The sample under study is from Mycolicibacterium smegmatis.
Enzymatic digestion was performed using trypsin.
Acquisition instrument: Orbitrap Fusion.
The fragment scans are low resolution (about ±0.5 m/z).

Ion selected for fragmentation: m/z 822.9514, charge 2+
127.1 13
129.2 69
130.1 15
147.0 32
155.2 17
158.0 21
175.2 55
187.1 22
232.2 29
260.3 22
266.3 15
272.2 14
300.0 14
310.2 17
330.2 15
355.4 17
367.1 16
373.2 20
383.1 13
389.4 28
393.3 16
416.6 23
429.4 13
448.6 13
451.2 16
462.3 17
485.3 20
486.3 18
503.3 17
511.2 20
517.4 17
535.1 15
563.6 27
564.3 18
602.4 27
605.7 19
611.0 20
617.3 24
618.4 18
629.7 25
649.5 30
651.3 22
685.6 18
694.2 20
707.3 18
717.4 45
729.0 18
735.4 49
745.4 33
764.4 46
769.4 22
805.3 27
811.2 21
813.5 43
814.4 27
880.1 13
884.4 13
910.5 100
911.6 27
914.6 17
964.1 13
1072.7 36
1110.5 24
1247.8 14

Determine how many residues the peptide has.
Peptide length = 15 residues.

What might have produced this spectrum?
GPKDHTVPPVVEELK, probability 99%

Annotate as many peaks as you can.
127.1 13 a2
129.2 69 y1-H2O
130.1 15 ?
147.0 32 y1
155.2 17 b2
158.0 21 ?
175.2 55 ?
187.1 22 ?
232.2 29 ?
260.3 22 y2
266.3 15 b3-NH3
272.2 14 ?
300.0 14 ?
310.2 17 ?
330.2 15 ?
355.4 17 ?
367.1 16 ?
373.2 20 ?
383.1 13 ?
389.4 28 y3
393.3 16 ?
416.6 23 ?
429.4 13 ?
448.6 13 ?
451.2 16 ?
462.3 17 ?
485.3 20 ?
486.3 18 ?
503.3 17 ?
511.2 20 ?
517.4 17 ?
535.1 15 b5
563.6 27 ?
564.3 18 ?
602.4 27 ?
605.7 19 ?
611.0 20 ?
617.3 24 y5
618.4 18 ?
629.7 25 ?
649.5 30 ?
651.3 22 ?
685.6 18 ?
694.2 20 ?
707.3 18 ?
717.4 45 b7-H2O
729.0 18 ?
735.4 49 b7
745.4 33 ?
764.4 46 ?
769.4 22 ?
805.3 27 ?
811.2 21 ?
813.5 43 y7
814.4 27 y7 M+1
880.1 13 ?
884.4 13 ?
910.5 100 y8
911.6 27 y8 M+1
914.6 17 ?
964.1 13 ?
1072.7 36 ?
1110.5 24 y10 or b11-NH3
1247.8 14 y11

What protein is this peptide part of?
Acyl-CoA dehydrogenase (MSMEG_0102, A0QNN0), residues 42 to 56; it is shared, with other genes numbering 1.

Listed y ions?
y1, y2, y3, y5, y7, y8 and y11.

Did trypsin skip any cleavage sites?
1, C-terminal to K3.